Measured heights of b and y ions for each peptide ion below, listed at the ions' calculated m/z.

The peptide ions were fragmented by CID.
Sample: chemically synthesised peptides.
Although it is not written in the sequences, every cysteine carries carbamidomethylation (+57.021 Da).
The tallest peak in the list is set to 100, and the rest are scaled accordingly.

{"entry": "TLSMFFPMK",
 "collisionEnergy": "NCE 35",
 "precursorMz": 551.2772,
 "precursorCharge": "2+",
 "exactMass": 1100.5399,
 "mz_values": [215.139, 278.153, 302.171, 335.175, 375.206, 433.212, 444.211, 500.753, 522.274, 580.280, 669.343, 727.348, 800.383, 824.401, 887.415, 955.442, 1000.499],
 "intensity_values": [19, 1, 3, 1, 11, 2, 5, 2, 23, 4, 12, 6, 9, 1, 100, 4, 1],
 "ann": ["b2", "y2", "b3", "y5^2", "y3", "b4", "y7^2", "y8^2", "y4", "b5", "y5", "b6", "y6", "b7", "y7", "b8", "y8"]}

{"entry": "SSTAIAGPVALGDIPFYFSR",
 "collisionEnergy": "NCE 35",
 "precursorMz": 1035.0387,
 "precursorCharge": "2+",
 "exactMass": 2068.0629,
 "mz_values": [347.156, 409.219, 460.240, 531.277, 572.283, 588.299, 607.814, 643.332, 685.352, 692.867, 719.351, 741.393, 769.904, 784.420, 805.422, 816.404, 855.457, 861.964, 897.483, 929.488, 948.007, 968.541, 991.523, 1044.515, 1101.536, 1140.589, 1214.620, 1253.674, 1285.658, 1350.726, 1384.726, 1481.779, 1497.795, 1538.800, 1609.837, 1660.858, 1722.921, 1793.958, 1807.927, 1894.958, 1895.006],
 "intensity_values": [1, 8, 4, 6, 5, 5, 1, 1, 1, 1, 2, 3, 2, 5, 8, 100, 11, 5, 3, 20, 3, 19, 2, 9, 59, 11, 31, 39, 25, 1, 1, 35, 3, 43, 28, 7, 1, 1, 4, 1, 1],
 "ann": ["b4", "y3", "b5", "b6", "y4", "b7", "y10^2", "y11^2", "b8", "y12^2", "y5", "y13^2", "y14^2", "b9", "y15^2", "y6", "b10", "y16^2", "y17^2", "y7", "y18^2", "b11", "y19^2", "y8", "y9", "b13", "y10", "b14", "y11", "b15", "y12", "y13", "b16", "y14", "y15", "b17", "y16", "y17", "b18", "b19", "y18"]}

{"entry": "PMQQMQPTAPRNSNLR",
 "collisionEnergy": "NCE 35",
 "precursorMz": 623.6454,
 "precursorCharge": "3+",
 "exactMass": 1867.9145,
 "mz_values": [175.119, 229.101, 245.143, 288.203, 302.164, 357.159, 380.215, 402.246, 428.741, 464.260, 485.218, 489.278, 514.783, 563.310, 603.321, 616.258, 690.829, 692.859, 734.345, 744.317, 756.889, 759.422, 791.367, 820.918, 841.370, 847.909, 856.475, 886.438, 927.512, 942.417, 1013.454, 1110.507, 1125.612, 1467.683],
 "intensity_values": [1, 6, 1, 1, 1, 7, 1, 1, 6, 3, 10, 1, 2, 61, 2, 7, 1, 43, 1, 7, 57, 1, 1, 100, 1, 1, 1, 22, 1, 1, 1, 1, 1, 1],
 "ann": ["y1", "b2", "y4^2", "y2", "y5^2", "b3", "y6^2", "y3", "y7^2", "y8^2", "b4", "y4", "y9^2", "y10^2", "y5", "b5", "b12^2", "y12^2", "b13^2", "b6", "y13^2", "y6", "b14^2", "y14^2", "b7", "b15^2", "y7", "y15^2", "y8", "b8", "b9", "b10", "y10", "b13"]}

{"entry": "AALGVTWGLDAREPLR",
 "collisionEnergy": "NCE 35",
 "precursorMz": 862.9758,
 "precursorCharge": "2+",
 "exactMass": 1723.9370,
 "mz_values": [256.166, 288.203, 313.187, 385.256, 412.255, 485.277, 513.303, 513.788, 514.298, 606.330, 606.828, 657.352, 670.399, 670.852, 699.382, 706.886, 719.378, 735.397, 741.437, 756.404, 775.920, 791.939, 827.457, 856.464, 869.488, 969.548, 984.515, 1026.569, 1055.552, 1211.653, 1212.648, 1313.696, 1340.696, 1412.765, 1437.749, 1469.786, 1550.833, 1582.870],
 "intensity_values": [1, 1, 4, 24, 3, 2, 6, 6, 9, 5, 5, 7, 2, 2, 10, 6, 2, 7, 100, 3, 2, 7, 6, 1, 3, 1, 16, 6, 1, 10, 3, 5, 33, 1, 1, 1, 16, 1],
 "ann": ["b3", "y2", "b4", "y3", "b5", "y8^2", "b6", "y9^2", "y4", "b12^2", "y10^2", "y11^2", "y5", "b13^2", "b7", "y12^2", "b14^2", "y13^2", "y6", "b8", "b15^2", "y14^2", "y15^2", "y7", "b9", "y8", "b10", "y9", "b11", "b12", "y10", "y11", "b13", "y12", "b14", "y13", "b15", "y14"]}

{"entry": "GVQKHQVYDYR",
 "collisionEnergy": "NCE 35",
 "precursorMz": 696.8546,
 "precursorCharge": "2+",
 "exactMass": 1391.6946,
 "mz_values": [285.156, 338.182, 413.251, 422.203, 453.209, 490.733, 550.310, 554.780, 609.799, 616.273, 618.810, 678.368, 715.341, 777.437, 843.400, 940.500, 980.458, 1055.527, 1108.553, 1218.590, 1236.612],
 "intensity_values": [6, 100, 4, 1, 4, 5, 2, 3, 6, 9, 9, 14, 6, 8, 19, 4, 70, 95, 6, 3, 2],
 "ann": ["b3", "y2", "b4", "y6^2", "y3", "y7^2", "b5", "y8^2", "b10^2", "y4", "y9^2", "b6", "y5", "b7", "y6", "b8", "y7", "b9", "y8", "b10", "y9"]}

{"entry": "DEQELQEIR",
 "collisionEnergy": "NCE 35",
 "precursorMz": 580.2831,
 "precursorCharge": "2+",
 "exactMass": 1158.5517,
 "mz_values": [175.119, 245.077, 273.156, 288.203, 329.698, 373.135, 394.219, 417.246, 458.248, 502.178, 522.770, 545.304, 615.262, 658.388, 743.321, 787.431, 872.363, 915.489, 985.447, 1044.532],
 "intensity_values": [19, 18, 1, 33, 1, 21, 1, 80, 86, 46, 3, 100, 54, 61, 36, 67, 28, 33, 54, 1],
 "ann": ["y1", "b2", "y4^2", "y2", "y5^2", "b3", "y6^2", "y3", "y7^2", "b4", "y8^2", "y4", "b5", "y5", "b6", "y6", "b7", "y7", "b8", "y8"]}

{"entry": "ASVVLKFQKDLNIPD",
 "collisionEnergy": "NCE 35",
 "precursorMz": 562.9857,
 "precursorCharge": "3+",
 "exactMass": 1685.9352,
 "mz_values": [159.076, 231.098, 258.145, 344.182, 357.213, 373.234, 437.263, 458.225, 470.297, 501.311, 545.282, 558.824, 598.392, 609.330, 615.366, 665.872, 672.388, 686.336, 715.406, 728.930, 745.461, 764.940, 777.456, 808.456, 814.430, 873.519, 942.489, 1001.614, 1089.557, 1116.641, 1217.652, 1229.725, 1330.737],
 "intensity_values": [1, 44, 2, 2, 3, 1, 1, 1, 4, 2, 7, 1, 2, 4, 2, 11, 9, 1, 27, 100, 1, 19, 2, 3, 1, 8, 1, 1, 1, 1, 1, 1, 1],
 "ann": ["b2", "y2", "b3", "y3", "b4", "b7^2", "b8^2", "y4", "b5", "b9^2", "y9^2", "b10^2", "b6", "y10^2", "b11^2", "y11^2", "b12^2", "y6", "y12^2", "b13^2", "b7", "y13^2", "b14^2", "y14^2", "y7", "b8", "y8", "b9", "y9", "b10", "y10", "b11", "y11"]}

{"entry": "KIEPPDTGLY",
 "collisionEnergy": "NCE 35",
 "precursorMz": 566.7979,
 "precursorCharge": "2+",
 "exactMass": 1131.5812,
 "mz_values": [182.081, 242.186, 283.171, 295.165, 352.187, 371.229, 391.208, 419.719, 453.234, 468.282, 476.261, 665.314, 680.361, 762.367, 781.409, 838.430, 891.409, 951.515, 1004.494],
 "intensity_values": [17, 2, 1, 4, 2, 76, 1, 2, 6, 3, 89, 4, 7, 100, 6, 11, 3, 58, 1],
 "ann": ["y1", "b2", "b5^2", "y2", "y3", "b3", "b7^2", "b8^2", "y4", "b4", "b9^2", "y6", "b6", "y7", "b7", "b8", "y8", "b9", "y9"]}

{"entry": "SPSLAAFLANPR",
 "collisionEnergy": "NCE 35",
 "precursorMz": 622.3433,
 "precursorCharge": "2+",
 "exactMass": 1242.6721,
 "mz_values": [175.119, 185.092, 272.124, 272.172, 359.206, 385.208, 386.215, 430.243, 456.245, 457.252, 486.785, 527.282, 530.301, 570.336, 578.827, 674.351, 717.404, 787.435, 788.441, 858.472, 859.478, 972.515, 972.562, 1059.595, 1069.568, 1156.647],
 "intensity_values": [1, 2, 49, 49, 2, 9, 100, 2, 24, 82, 2, 27, 8, 48, 6, 22, 67, 35, 81, 73, 93, 43, 43, 9, 1, 1],
 "ann": ["y1", "b2", "b3", "y2", "y6^2", "b4", "y3", "y8^2", "b5", "y4", "y9^2", "b6", "y10^2", "y5", "y11^2", "b7", "y6", "b8", "y7", "b9", "y8", "b10", "y9", "y10", "b11", "y11"]}

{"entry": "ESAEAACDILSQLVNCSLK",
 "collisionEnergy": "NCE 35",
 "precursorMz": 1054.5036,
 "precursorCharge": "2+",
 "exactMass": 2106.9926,
 "mz_values": [347.229, 417.162, 488.199, 507.260, 559.236, 581.318, 621.302, 695.374, 719.266, 720.371, 775.389, 833.455, 834.293, 846.426, 910.948, 946.466, 947.378, 961.514, 1048.546, 1060.462, 1147.494, 1161.630, 1274.714, 1275.552, 1388.636, 1389.741, 1487.705, 1549.771, 1601.748, 1620.808, 1691.845, 1761.778, 1848.810, 1961.894],
 "intensity_values": [7, 3, 3, 22, 8, 1, 100, 1, 7, 57, 2, 67, 41, 5, 4, 6, 36, 45, 23, 4, 9, 82, 18, 28, 17, 38, 33, 34, 9, 17, 8, 5, 3, 3],
 "ann": ["y3", "b4", "b5", "y4", "b6", "y10^2", "y5", "y12^2", "b7", "y6", "y13^2", "y7", "b8", "y15^2", "y16^2", "y17^2", "b9", "y8", "y9", "b10", "b11", "y10", "y11", "b12", "b13", "y12", "b14", "y13", "b15", "y14", "y15", "b16", "b17", "b18"]}

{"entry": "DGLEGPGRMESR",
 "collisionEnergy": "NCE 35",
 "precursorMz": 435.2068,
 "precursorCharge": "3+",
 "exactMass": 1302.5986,
 "mz_values": [173.056, 175.119, 196.100, 262.151, 286.140, 339.671, 368.182, 391.194, 391.693, 415.182, 416.708, 445.219, 457.213, 472.204, 509.740, 521.735, 522.234, 565.251, 566.282, 569.257, 594.793, 626.278, 678.335, 735.357, 782.379, 1042.462],
 "intensity_values": [4, 2, 1, 3, 22, 1, 2, 11, 11, 25, 22, 100, 1, 3, 97, 13, 13, 2, 15, 15, 12, 1, 1, 1, 1, 1],
 "ann": ["b2", "y1", "y3^2", "y2", "b3", "y5^2", "y6^2", "y3", "b8^2", "b4", "y7^2", "y8^2", "b9^2", "b5", "y9^2", "b10^2", "y4", "b11^2", "y10^2", "b6", "y11^2", "b7", "y5", "y6", "b8", "b10"]}

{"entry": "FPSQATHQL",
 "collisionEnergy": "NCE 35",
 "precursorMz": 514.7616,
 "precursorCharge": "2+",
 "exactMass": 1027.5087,
 "mz_values": [245.128, 260.160, 285.156, 332.160, 349.185, 385.185, 392.701, 397.219, 441.227, 449.214, 460.219, 498.267, 531.256, 569.304, 632.304, 697.363, 769.363, 784.395, 881.448, 897.421],
 "intensity_values": [17, 8, 1, 5, 1, 9, 6, 12, 77, 100, 5, 19, 4, 24, 3, 6, 38, 43, 7, 1],
 "ann": ["b2", "y2", "y5^2", "b3", "y6^2", "b7^2", "y7^2", "y3", "y8^2", "b8^2", "b4", "y4", "b5", "y5", "b6", "y6", "b7", "y7", "y8", "b8"]}

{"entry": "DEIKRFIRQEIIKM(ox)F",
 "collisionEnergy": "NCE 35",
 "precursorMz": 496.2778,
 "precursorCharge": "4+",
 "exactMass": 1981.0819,
 "mz_values": [166.086, 214.790, 221.112, 245.077, 277.654, 301.508, 313.122, 321.682, 334.196, 353.542, 358.161, 360.867, 395.216, 396.228, 398.562, 398.717, 439.242, 441.217, 447.585, 451.758, 499.618, 514.631, 540.797, 554.301, 557.330, 593.838, 597.339, 606.342, 623.026, 642.357, 658.359, 667.385, 670.873, 714.902, 771.444, 789.425, 796.427, 812.971, 835.491, 902.509, 924.486, 934.035, 1080.587, 1193.671],
 "intensity_values": [31, 3, 3, 31, 3, 1, 22, 6, 1, 1, 10, 1, 6, 4, 4, 4, 55, 17, 100, 30, 3, 11, 8, 24, 54, 5, 9, 46, 15, 5, 15, 7, 18, 44, 94, 1, 1, 1, 42, 1, 1, 1, 1, 1],
 "ann": ["y1", "b5^3", "y3^2", "b2", "y4^2", "b7^3", "y2", "b5^2", "y5^2", "b8^3", "b3", "y8^3", "b6^2", "b9^3", "y9^3", "y6^2", "b10^3", "y3", "y10^3", "b7^2", "y11^3", "b12^3", "y8^2", "y4", "b13^3", "b9^2", "y9^2", "b14^3", "y14^3", "b5", "b10^2", "y5", "y10^2", "b11^2", "b12^2", "b6", "y6", "y12^2", "b13^2", "b7", "y7", "y14^2", "y8", "y9"]}